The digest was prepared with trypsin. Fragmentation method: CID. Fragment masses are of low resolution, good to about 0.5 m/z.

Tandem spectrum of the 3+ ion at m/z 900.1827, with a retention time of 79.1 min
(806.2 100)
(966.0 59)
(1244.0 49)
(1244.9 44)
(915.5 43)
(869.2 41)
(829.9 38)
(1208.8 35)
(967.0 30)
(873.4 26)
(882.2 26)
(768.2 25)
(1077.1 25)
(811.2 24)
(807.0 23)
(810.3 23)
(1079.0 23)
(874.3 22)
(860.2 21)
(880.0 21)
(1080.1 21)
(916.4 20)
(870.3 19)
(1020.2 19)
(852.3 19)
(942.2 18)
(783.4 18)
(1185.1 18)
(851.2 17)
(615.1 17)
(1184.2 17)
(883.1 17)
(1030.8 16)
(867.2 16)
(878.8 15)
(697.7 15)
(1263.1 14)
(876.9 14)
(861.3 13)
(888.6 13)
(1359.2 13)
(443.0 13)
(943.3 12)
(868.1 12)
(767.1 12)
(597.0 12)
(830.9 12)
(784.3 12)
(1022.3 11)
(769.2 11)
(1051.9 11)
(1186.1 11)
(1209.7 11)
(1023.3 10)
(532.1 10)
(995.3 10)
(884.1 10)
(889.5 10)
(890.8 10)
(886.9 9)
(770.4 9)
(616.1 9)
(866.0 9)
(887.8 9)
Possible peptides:
- AQQTIILTPIPQPQQVPILSPPYR	probable, 90%
Chemical formula: C125H204N32O34 | Precursor error: +1.7 ppm | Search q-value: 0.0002 | Observed mass: 2697.526 Da | Stretches of unproven order: A1-L7, I10-Q15, V16-Y23
Peak annotations: {"966.0": "y17²⁺", "915.5": "y16²⁺", "829.9": "b15²⁺", "867.2": "y15²⁺", "1263.1": "b23²⁺"}